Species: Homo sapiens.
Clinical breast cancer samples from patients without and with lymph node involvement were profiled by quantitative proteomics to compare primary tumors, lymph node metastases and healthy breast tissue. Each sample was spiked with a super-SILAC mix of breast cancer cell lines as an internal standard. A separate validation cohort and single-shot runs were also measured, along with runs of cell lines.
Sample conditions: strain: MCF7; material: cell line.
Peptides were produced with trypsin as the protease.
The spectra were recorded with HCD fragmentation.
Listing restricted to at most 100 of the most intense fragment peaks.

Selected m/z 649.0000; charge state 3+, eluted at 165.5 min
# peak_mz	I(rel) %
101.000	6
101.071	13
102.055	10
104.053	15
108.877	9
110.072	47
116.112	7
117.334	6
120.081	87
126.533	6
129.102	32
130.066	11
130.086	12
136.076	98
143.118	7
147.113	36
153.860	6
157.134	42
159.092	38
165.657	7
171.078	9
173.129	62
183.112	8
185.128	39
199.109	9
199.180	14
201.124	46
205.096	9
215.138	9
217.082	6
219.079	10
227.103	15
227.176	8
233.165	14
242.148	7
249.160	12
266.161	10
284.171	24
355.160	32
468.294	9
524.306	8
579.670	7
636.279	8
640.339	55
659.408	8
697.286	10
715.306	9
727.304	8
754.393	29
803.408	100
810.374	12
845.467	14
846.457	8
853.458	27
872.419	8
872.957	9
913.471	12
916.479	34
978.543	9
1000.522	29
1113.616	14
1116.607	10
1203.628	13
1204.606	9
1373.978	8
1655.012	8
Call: ISPEQWSSLLYGDLAHK with an M+1 precursor
Estimated probability: 0.90
Formula: C89H134N22O27
Intensity explained: 64%
Backbone bonds with an ion: 9 of 16
Organism: Homo sapiens
Ions assigned:
101.071: imm Q
102.055: imm E
110.072: imm H
129.102: y1-H2O+
130.086: y1-NH3+
136.076: imm Y
147.113: y1+
157.134: internal-LA-CO
159.092: imm W
173.129: a2+
183.112: b2-H2O+
185.128: internal-LA
199.109: internal-PE-CO
199.180: internal-LL-CO
201.124: b2+
227.103: internal-PE
227.176: internal-LL
266.161: y2-H2O+
284.171: y2+
355.160: internal-PEQ
468.294: y4+
640.339: y6+
715.306: internal-PEQWSS
803.408: y7+
810.374: b7-H2O+
916.479: y8+
1116.607: y10+
1203.628: y11+